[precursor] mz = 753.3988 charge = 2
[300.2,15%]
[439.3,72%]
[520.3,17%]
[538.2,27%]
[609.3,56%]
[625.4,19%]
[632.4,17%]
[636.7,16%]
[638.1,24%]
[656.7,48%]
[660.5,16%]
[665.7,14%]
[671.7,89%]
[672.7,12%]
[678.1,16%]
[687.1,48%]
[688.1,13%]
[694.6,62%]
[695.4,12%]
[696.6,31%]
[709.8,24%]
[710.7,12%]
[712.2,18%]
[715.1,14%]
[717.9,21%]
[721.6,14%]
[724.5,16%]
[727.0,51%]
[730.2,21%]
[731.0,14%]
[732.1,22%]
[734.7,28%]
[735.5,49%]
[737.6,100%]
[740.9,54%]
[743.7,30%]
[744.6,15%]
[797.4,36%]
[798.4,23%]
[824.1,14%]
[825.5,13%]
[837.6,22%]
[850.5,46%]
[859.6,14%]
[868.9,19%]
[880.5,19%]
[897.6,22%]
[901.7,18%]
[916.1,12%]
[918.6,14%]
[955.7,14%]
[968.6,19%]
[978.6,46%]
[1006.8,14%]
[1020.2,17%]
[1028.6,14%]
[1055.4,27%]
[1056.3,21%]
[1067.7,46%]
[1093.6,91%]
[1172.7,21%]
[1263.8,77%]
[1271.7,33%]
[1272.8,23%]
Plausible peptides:
1. IEGLDQLQAVYEK, probability 99%
Calculated monoisotopic mass: 1504.7773 Da; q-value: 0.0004; Peptide ends: one end was not made by the enzyme; Order not fixed by the main ion series: I1-E2, Y11-K13
Assigned peaks: y6 (737.6); y9 (1093.6); y11 (1263.8); y3 (439.3); y5 (609.3); b10 (1067.7); y7 (850.5); y8 (978.6); y4 (538.2); b8 (897.6); b8-NH3 (880.5); b9 (968.6); y11²⁺ (632.4); y4-H2O (520.3); b3 (300.2)

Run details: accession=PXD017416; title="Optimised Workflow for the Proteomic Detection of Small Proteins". The origin of the sample is Bacillus subtilis subsp. subtilis str. 168. Conditions of this sample: strain: 168 trp+; material: cells (intracellular proteins); extract: Lys-C digest; method: LTQ Orbitrap Elite, CID. Spectra were acquired by CID fragmentation. Fragment m/z values are accurate only to about 0.5.